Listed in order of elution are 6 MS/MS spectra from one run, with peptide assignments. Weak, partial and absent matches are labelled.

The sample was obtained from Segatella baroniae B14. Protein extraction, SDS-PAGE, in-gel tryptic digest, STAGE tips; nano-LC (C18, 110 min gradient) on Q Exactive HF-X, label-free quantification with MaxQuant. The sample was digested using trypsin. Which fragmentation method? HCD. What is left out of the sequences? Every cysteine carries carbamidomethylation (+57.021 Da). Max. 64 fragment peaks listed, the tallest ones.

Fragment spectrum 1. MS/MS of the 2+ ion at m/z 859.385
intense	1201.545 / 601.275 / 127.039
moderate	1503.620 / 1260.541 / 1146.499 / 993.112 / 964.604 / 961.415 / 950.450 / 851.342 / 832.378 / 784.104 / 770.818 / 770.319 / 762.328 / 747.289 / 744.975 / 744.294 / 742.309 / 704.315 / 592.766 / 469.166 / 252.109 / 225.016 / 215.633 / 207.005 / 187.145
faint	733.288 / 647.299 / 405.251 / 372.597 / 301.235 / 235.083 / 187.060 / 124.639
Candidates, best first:
1. LTDGANGQEQNENEAK, 90%
Chemical formula: C67H108N22O31
Bond coverage: 6 of 15
Source protein: Putative lipoprotein (PBR_0910, D8DVB0)
Residues: 238-253
Protein's organism: Segatella baroniae
Observed mass: 1716.755 Da
Labelled peaks: a2 at 187.145, y6 at 704.315, y7 at 832.378, y8 at 961.415, y10 at 1146.499, y11 at 1260.541, y14 at 1503.620

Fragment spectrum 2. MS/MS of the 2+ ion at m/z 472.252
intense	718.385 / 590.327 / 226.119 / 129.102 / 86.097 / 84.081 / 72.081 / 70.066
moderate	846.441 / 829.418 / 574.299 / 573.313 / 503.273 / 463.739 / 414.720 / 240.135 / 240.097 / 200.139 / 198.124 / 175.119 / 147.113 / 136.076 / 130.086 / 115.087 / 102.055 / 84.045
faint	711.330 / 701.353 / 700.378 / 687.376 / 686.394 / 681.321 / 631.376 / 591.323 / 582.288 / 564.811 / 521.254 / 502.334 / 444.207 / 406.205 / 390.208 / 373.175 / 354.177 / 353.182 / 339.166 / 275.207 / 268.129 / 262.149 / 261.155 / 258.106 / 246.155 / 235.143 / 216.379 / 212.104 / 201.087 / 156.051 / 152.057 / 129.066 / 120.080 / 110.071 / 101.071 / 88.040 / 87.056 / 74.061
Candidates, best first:
1. EQLAAANAR, 70%
Observed mass: 942.489 Da
Labelled peaks: imm(E-H2O) at 84.045, imm(L/I) at 86.097, imm(N) at 87.056, imm(Q) at 101.071, a1 at 102.055, y1 at 175.119, b2-H2O at 240.097, y2 at 246.155, b2 at 258.106, b3-H2O at 353.182, parent-NH3++ at 463.739, y6 at 573.313, b7-NH3 at 681.321, y7 at 686.394

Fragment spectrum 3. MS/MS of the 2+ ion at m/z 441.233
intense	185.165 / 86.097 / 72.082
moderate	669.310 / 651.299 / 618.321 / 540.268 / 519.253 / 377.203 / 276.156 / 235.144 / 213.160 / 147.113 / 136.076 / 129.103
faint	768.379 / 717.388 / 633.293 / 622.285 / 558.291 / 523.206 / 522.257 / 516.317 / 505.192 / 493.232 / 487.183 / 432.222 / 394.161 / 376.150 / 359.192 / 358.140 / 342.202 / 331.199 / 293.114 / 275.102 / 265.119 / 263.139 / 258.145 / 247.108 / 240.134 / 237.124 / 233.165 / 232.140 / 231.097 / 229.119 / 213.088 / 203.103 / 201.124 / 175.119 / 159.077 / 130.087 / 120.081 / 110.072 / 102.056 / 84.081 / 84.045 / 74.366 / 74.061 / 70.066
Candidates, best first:
1. LVEYTEK, 99%
Chemical formula: C40H64N8O14
Bond coverage: 6 of 6
Source protein: Exo-1,4-beta glucosidase (PBR_0352, D8DY03)
Residues: 761-767
Protein's organism: Segatella baroniae
Observed mass: 880.451 Da
Labelled peaks: imm(V) at 72.082, imm(T) at 74.061, imm(E-H2O) at 84.045, imm(K-NH3) at 84.081, imm(L/I) at 86.097, imm(E) at 102.056, y1-H2O at 129.103, y1-NH3 at 130.087, imm(Y) at 136.076, y1 at 147.113, a2 at 185.165, int(VE-CO) at 201.124, int(TE-CO) at 203.103, int(TE-H2O) at 213.088, b2 at 213.160, int(VE) at 229.119, int(TE) at 231.097, int(YT-CO) at 237.124, int(YT-H2O) at 247.108, y2-H2O at 258.145, int(YT) at 265.119, int(EY-H2O) at 275.102, y2 at 276.156, int(EY) at 293.114, b3 at 342.202, y3-H2O at 359.192, int(EYT-H2O) at 376.150, y3 at 377.203, int(EYT) at 394.161, int(VEYT) at 493.232, y4-H2O at 522.257, int(EYTE) at 523.206, y4 at 540.268, y5-H2O at 651.299, y5 at 669.310, y6 at 768.379

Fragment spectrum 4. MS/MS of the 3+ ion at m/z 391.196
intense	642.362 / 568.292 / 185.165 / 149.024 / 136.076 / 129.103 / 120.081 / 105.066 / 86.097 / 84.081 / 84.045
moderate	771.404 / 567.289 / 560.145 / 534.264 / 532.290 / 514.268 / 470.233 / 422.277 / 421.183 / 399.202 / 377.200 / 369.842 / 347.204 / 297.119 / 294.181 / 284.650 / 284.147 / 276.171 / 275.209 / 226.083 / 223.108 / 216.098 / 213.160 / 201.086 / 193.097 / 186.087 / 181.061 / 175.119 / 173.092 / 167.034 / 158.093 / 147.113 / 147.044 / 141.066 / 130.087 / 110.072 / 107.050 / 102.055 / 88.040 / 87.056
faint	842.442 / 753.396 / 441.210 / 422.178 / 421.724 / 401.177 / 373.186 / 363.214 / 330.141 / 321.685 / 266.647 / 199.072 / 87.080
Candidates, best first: no reliable match
Observed mass: 1170.566 Da

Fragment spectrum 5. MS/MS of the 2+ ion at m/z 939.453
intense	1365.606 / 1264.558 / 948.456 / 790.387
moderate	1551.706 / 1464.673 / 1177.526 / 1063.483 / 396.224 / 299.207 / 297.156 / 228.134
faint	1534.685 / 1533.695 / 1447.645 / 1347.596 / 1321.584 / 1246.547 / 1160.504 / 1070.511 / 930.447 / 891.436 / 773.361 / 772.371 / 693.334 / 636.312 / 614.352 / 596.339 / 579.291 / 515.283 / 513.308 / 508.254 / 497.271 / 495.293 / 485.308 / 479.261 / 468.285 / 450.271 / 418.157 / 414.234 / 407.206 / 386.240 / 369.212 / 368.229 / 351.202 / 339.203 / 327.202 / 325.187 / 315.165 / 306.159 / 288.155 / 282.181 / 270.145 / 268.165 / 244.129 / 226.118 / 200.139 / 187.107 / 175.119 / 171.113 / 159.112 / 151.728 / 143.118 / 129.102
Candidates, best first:
1. VAGVSVTSNDGTPGGATTMR, 99%
Chemical formula: C75H128N24O30S
Bond coverage: 18 of 19
Source protein: Outer membrane protein (PBR_0332, D8DXY3)
Residues: 148-167
Protein's organism: Segatella baroniae
Observed mass: 1876.891 Da
Labelled peaks: a2 at 143.118, int(VS-CO) at 159.112, b2 at 171.113, y1 at 175.119, int(VS) at 187.107, a3 at 200.139, int(GVS-H2O) at 226.118, b3 at 228.134, int(GVS) at 244.129, int(SVT-H2O) at 270.145, int(SVT) at 288.155, a4 at 299.207, y2 at 306.159, int(AGVS) at 315.165, b4 at 327.202, a5 at 386.240, b5-H2O at 396.224, y3 at 407.206, b5 at 414.234, int(TSND) at 418.157, a6 at 485.308, b6-H2O at 495.293, y4 at 508.254, b6 at 513.308, y5 at 579.291, b7-H2O at 596.339, b7 at 614.352, y6 at 636.312, y7 at 693.334, y8-H2O at 772.371, y8-NH3 at 773.361, y8 at 790.387, y9 at 891.436, b10 at 930.447, y10 at 948.456, y11 at 1063.483, b12-H2O at 1070.511, y12-NH3 at 1160.504, y12 at 1177.526, y13-H2O at 1246.547, y13 at 1264.558, y14-H2O at 1347.596, y14 at 1365.606, y15-NH3 at 1447.645, y15 at 1464.673, y16-H2O at 1533.695, y16-NH3 at 1534.685, y16 at 1551.706

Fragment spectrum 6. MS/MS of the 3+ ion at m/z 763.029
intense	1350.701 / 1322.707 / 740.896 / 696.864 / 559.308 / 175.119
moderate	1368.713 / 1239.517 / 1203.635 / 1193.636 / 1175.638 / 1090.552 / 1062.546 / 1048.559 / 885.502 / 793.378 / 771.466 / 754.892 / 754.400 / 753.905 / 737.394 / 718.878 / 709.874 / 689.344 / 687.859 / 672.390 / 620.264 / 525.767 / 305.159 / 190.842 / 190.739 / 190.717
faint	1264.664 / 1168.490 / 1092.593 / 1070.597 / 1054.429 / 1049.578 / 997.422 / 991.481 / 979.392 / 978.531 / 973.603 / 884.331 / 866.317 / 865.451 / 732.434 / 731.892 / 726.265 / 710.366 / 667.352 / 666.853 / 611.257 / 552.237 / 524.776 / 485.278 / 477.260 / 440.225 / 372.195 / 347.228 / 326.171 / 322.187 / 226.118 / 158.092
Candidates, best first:
1. ESENHETGLGNAYNVLPDLSK, 99%
Chemical formula: C97H151N27O37
Bond coverage: 11 of 20
Source protein: Uncharacterized protein (PBR_1494, D8DTR0)
Residues: 564-584
Protein's organism: Segatella baroniae
Observed mass: 2286.065 Da
Labelled peaks: int(LPD) at 326.171, y3 at 347.228, y5 at 559.308, b12-H2O++ at 611.257, b12++ at 620.264, y6 at 672.390, b6 at 726.265, y7 at 771.466, b8-H2O at 866.317, b8 at 884.331, y8 at 885.502, b9 at 997.422, y9 at 1048.559, b10 at 1054.429, b11 at 1168.490, b12 at 1239.517